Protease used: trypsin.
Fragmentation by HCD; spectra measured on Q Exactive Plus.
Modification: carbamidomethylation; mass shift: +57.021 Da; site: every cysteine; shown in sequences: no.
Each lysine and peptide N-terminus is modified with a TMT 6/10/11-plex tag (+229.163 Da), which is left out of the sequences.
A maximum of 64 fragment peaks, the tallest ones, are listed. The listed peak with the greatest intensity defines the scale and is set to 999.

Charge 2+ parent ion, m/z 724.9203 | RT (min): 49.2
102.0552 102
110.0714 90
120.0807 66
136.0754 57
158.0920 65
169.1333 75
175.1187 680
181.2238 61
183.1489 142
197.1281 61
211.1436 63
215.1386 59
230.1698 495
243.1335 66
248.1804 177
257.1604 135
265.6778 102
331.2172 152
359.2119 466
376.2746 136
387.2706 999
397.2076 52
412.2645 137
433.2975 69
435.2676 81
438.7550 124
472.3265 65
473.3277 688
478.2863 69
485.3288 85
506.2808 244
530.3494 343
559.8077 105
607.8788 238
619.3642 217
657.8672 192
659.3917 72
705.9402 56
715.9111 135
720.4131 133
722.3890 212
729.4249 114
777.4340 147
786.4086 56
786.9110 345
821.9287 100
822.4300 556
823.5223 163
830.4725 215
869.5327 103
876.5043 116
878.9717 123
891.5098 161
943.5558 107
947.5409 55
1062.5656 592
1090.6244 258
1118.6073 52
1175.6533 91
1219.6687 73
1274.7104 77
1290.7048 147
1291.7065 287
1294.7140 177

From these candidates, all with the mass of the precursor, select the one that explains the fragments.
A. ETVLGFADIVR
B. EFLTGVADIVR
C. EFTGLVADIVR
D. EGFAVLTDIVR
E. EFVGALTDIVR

B, which is EFLTGVADIVR.

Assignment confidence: confident
Identified fragments: imm. E 102.06 | imm. F 120.08 | y1-NH3 158.09 | y1 175.12 | internal LT-H2O 197.13 | internal LT 215.14 | whole tag 230.17 | y2-NH3 257.16 | a1 331.22 | b1 359.21 | y3 387.27 | a2 478.29 | b2 506.28 | b3 619.36 | p-H2O 2+ 715.91 | b4 720.41 | y7 729.42 | b5 777.43 | y8 830.47 | b6 876.50 | y9 943.56 | b7 947.54 | b8 1062.57 | y10 1090.62 | b9 1175.65 | b10 1274.71